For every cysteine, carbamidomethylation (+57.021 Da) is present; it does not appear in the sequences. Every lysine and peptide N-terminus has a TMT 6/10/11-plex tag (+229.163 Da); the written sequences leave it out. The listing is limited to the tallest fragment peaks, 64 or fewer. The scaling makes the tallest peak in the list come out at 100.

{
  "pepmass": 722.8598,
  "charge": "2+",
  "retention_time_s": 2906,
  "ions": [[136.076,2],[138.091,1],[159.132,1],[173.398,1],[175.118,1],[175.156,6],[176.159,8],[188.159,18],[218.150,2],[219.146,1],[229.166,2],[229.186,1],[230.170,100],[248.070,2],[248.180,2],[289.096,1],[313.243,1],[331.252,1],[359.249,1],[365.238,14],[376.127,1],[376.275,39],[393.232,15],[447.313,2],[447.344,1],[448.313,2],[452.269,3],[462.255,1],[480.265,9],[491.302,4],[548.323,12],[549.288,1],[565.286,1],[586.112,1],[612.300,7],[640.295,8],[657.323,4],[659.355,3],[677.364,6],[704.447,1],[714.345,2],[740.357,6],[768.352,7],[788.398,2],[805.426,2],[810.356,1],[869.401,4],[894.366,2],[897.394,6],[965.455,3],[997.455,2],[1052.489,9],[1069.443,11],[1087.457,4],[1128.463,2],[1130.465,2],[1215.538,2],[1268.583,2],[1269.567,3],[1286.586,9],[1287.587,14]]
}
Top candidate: YSCQEGDK
ID confidence: 99%
Close rivals: none
Elemental formula: C55[13C]8H99N13[15N]2O21S
Error: -1.3 ppm
Matched intensity: 73%
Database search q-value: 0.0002
Protein: Protein S100-A2 (S100A2, P29034)
Position in protein: 20-27
Neutral mass: 1443.705 Da
Order not shown by the fragments: none
Explained peaks:
mz,ion
376.275,y1+
491.302,y2+
548.323,y3+
677.364,y4+
805.426,y5+
965.455,y6+
1052.489,y7+
393.232,b1+
480.265,b2+
640.295,b3+
768.352,b4+
897.394,b5+
1069.443,b7+
359.249,y1-NH3+
659.355,y4-H2O+
788.398,y5-NH3+
462.255,b2-H2O+
365.238,a1+
452.269,a2+
612.300,a3+
740.357,a4+
869.401,a5+
714.345,precursor-NH3++
248.070,int(SC)
289.096,int(CQ)
376.127,int(SCQ)
136.076,imm Y
230.170,intact tag

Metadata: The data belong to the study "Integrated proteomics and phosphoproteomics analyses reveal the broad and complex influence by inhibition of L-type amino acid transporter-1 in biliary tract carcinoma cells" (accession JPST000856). This sample is of Homo sapiens origin. Conditions of this sample: strain: KKU-213; material: biliary tract cancer cells; extract: whole proteome. enzyme=trypsin. Mass spectrometer: Q Exactive.